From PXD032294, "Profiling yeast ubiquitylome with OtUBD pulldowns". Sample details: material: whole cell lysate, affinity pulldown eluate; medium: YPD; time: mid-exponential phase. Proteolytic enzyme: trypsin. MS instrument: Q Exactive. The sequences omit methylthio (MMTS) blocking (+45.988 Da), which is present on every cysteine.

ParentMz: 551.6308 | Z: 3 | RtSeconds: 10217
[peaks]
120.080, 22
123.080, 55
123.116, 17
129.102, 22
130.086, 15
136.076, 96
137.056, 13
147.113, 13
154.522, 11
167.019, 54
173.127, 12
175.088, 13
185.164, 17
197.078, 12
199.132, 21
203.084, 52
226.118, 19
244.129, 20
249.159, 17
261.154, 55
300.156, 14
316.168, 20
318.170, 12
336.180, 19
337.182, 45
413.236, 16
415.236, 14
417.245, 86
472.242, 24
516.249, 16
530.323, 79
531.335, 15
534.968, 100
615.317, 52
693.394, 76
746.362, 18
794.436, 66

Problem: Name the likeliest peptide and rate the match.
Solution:
  MALVEAMLTYLGVNK, 99%

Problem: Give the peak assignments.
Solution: immonium Y at 136.076; y4 at 417.245; y5 at 530.323; y6 at 693.394; y7 at 794.436; y2 at 261.154; b6 at 615.317; b2 at 203.084; y1-H2O at 129.102; y2-NH3 at 244.129; b3 at 316.168; b7 at 746.362; int. ALVE at 413.236; y1-NH3 at 130.086; b4 at 415.236; int. VEA at 300.156; a2 at 175.088; y1 at 147.113

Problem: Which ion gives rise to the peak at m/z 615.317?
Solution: Identity of m/z 615.317: b6 - the first 6 residues (MALVEA), charge 1+.

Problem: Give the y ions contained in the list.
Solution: y1, y2, y4, y5, y6 and y7.

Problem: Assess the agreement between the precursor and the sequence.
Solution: We calculate m/z 551.6299, so the error is +1.7 ppm.

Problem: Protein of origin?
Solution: Lysophospholipase NTE1 (NTE1, Q04958), residues 695 to 709.